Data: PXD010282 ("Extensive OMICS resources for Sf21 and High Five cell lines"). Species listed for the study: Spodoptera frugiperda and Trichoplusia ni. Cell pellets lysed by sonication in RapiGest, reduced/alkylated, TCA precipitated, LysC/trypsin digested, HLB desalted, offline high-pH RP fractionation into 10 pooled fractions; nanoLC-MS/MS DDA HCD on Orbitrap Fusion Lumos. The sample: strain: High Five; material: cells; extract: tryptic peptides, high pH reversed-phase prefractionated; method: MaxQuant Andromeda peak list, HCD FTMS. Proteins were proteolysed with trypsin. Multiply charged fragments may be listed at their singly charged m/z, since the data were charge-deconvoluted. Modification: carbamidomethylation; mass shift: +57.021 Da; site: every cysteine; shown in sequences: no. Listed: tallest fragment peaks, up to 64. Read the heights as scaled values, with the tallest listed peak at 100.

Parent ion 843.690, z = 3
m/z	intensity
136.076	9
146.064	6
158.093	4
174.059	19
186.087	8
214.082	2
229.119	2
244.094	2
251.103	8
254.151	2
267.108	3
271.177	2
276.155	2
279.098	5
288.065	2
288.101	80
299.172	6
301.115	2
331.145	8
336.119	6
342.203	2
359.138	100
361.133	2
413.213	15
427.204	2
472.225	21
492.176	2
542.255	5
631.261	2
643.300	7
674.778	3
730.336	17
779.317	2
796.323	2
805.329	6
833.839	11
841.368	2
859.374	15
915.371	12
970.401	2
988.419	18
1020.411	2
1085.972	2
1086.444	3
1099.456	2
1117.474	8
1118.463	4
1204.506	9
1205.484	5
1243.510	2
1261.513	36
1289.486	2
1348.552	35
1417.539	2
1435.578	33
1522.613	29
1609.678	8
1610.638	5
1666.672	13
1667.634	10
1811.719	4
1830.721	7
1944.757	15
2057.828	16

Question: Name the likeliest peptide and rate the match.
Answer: (ac)-MNALLDYGSSSSGSEEESTEHEK [high]

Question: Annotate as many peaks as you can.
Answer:
359.138  b3
288.101  b2
1261.513  y11
1348.552  y12
1435.578  y13
1522.613  y14
472.225  b4
174.059  b1
988.419  y8
730.336  y6
2057.828  y19
1944.757  y18
413.213  y3
859.374  y7
1666.672  y16
915.371  y17++
833.839  y16++
1204.506  y10
136.076  Y immonium
1117.474  y9
186.087  int(NA)
331.145  a3
251.103  int(DY-CO)
643.300  y5
336.119  int(DYG)
299.172  int(NAL)
805.329  y15++
146.064  a1
542.255  y4
279.098  int(DY)
1118.463  b21-H2O++
158.093  int(NA-CO)
1811.719  y17-H2O
267.108  int(EH)
674.778  y12++
342.203  int(LLD)
1243.510  y11-H2O
1085.972  y20++
276.155  y2
229.119  int(LD)
841.368  y7-H2O
1099.456  y9-H2O
796.323  y15-H2O++
1020.411  y19-H2O++
631.261  y11++
970.401  y8-H2O
361.133  int(SGSE)

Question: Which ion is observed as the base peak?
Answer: For m/z 359.138, the assignment is b3: the first 3 residues (MNA), charge 1+.

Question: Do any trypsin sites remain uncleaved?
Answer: Missed cleavages: none.